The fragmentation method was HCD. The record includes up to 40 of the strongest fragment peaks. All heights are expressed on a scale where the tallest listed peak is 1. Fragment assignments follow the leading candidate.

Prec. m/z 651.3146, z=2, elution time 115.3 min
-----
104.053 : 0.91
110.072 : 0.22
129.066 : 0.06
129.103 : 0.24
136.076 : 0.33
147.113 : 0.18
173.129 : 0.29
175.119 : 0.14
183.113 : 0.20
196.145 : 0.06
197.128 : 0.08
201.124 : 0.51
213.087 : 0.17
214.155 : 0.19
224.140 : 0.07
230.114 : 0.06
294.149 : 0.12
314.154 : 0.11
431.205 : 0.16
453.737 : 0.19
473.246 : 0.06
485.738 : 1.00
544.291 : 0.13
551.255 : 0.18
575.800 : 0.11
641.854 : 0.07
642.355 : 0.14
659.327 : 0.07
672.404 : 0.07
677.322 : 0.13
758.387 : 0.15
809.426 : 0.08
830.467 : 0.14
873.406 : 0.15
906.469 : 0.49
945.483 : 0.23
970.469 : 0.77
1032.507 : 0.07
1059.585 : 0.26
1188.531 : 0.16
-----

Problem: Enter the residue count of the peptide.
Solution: 11 residues in total.

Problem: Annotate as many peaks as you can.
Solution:
imm(M)	104.053
imm(H)	110.072
y_1-H2O	129.103
y_1	147.113
a_2	173.129
b_2-H2O	183.113
b_2	201.124
internal PD	213.087
y_2	294.149
b_3-H2O	314.154
y_3	431.205
y_8-CH4SO^2	453.737
y_8^2	485.738
y_4	544.291
y_9^2	551.255
internal PDVDLH	677.322
y_6	758.387
y_7	873.406
y_8-CH4SO	906.469
y_8	970.469
y_10	1188.531

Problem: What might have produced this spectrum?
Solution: ISMPDVDLHM[+15.9949]K
Confidence: 0.99
Alternative assignments: n/a

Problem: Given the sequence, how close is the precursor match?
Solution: Theoretical m/z = 651.3150, thus error = -0.7 ppm.